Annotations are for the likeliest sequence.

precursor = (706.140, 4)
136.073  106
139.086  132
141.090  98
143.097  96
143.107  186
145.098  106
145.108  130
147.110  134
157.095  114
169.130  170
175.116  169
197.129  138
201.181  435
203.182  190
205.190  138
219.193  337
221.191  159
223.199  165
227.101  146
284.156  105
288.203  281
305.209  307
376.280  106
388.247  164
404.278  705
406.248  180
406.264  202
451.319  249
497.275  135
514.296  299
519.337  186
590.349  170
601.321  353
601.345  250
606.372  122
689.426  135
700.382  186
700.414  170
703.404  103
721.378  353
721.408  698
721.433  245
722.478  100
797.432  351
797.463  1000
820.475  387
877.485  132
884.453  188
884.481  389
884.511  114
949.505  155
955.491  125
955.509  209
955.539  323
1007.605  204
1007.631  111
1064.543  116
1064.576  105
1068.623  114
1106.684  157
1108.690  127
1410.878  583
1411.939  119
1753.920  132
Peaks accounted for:
| m/z | ion |
|---|---|
| 175.116 | y1 |
| 288.203 | y2 |
| 305.209 | tag ion |
| 406.264 | b1 |
| 497.275 | y4-NH3 |
| 514.296 | y4 |
| 519.337 | b2 |
| 601.321 | y5 |
| 606.372 | b3 |
| 703.404 | b4-H2O |
| 721.408 | b4 |
| 797.463 | y7 |
| 820.475 | b5 |
| 877.485 | b10++ |
| 884.481 | y8 |
| 949.505 | b6 |
| 955.509 | y9 |
| 1064.543 | b7 |
| 1068.623 | y10 |
| 1753.920 | b10 |
Likeliest peptide: (+304.21)-TLSDVEDQK(+304.21)ELASPVSPELR
Estimated probability: 0.99
Calculated monoisotopic mass: 2820.5330 Da
Explained intensity: 39%
Cleavages seen: 15 of 19
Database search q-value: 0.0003
Species: Felis catus

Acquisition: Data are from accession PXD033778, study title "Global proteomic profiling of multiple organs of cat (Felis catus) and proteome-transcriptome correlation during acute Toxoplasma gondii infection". The sample material stems from Felis catus. Cats were orally infected with Toxoplasma gondii PRU cysts or given PBS, and six organs were harvested on day 7 post-infection. iTRAQ 8-plex proteomics compared infected and control cats in each organ. Sample details: time: 7 days post-infection. Cleavage enzyme: trypsin. The instrument used was TripleTOF 5600.